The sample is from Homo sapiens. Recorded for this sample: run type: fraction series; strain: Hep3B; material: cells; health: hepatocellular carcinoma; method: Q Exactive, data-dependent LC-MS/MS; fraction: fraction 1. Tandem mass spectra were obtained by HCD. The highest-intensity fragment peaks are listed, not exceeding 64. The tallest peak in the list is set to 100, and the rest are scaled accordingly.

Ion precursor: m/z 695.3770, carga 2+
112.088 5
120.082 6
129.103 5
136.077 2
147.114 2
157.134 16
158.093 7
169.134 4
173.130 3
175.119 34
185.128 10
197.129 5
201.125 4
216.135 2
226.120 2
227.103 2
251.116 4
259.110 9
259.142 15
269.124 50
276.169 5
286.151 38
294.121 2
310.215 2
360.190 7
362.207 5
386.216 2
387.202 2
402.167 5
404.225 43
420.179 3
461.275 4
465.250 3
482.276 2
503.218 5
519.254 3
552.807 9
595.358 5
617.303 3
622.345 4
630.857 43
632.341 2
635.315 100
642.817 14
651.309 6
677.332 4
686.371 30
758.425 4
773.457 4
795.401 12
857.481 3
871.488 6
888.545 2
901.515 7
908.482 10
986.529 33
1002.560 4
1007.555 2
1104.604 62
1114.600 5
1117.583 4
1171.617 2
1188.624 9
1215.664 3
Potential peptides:
- ERPVIYIDQTR 0.99
Theoretical neutral mass: 1388.7412 Da; Precursor mass error: -1.3 ppm; Bond coverage: 10 of 10; Protein's organism: Homo sapiens; Neutral mass: 1388.739 Da; Residues the ladder does not order: none
Ions assigned: {"y9": 1104.60, "b2-NH3": 269.12, "y10++": 630.86, "y3": 404.23, "b2": 286.15, "y1": 175.12, "b8": 986.53, "prec-H2O++": 686.37, "y2-NH3": 259.14, "y6": 795.40, "y7": 908.48, "y9++": 552.81, "y1-NH3": 158.09, "y2": 276.17, "b5": 595.36, "imm. R-NH3": 112.09, "internal-PV": 197.13, "b9": 1114.60, "b6": 758.43, "y10-NH3++": 622.35, "internal-PV-CO": 169.13, "b4-NH3": 465.25, "y4": 519.25, "internal-PVI": 310.22, "imm. Y": 136.08, "y8": 1007.56, "b4": 482.28, "y3-H2O": 386.22, "y3-NH3": 387.20, "y5": 632.34}